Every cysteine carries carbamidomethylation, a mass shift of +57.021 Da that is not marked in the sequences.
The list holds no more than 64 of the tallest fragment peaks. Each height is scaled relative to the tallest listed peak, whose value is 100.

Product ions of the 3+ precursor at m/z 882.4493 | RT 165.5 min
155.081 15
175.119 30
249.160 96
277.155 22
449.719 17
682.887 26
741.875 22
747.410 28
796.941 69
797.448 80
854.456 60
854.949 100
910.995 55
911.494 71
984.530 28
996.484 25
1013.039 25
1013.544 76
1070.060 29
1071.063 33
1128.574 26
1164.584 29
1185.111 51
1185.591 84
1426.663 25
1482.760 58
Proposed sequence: YLDDNGFLDVETPILGRPTPEGAR
Posterior probability: 90%
Modified residues: none; Molecular formula: C117H181N31O39; Monoisotopic mass: 2644.3133 Da; Mass error: +4.8 ppm; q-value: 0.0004; Source protein: Aspartate--tRNA(Asp/Asn) ligase (aspS, Q51422); Residues: 154-177; Species: Pseudomonas aeruginosa
Marked peaks: y1 (175.119) | y13²⁺ (682.887) | y14²⁺ (747.410) | y15²⁺ (796.941) | y16²⁺ (854.456) | y17²⁺ (910.995) | y18²⁺ (984.530) | y19²⁺ (1013.039) | y20²⁺ (1070.060) | b2 (277.155) | a2 (249.160) | y15²⁺ isotope (797.448) | y17²⁺ isotope (911.494)

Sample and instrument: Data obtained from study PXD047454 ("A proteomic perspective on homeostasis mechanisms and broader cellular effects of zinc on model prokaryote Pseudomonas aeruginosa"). Source species: Pseudomonas aeruginosa PAO1. Sample conditions: material: cells; medium: M9 minimal medium; time: 16 h (mid-log phase). Proteins were digested with trypsin. Mass spectrometer used: Q Exactive.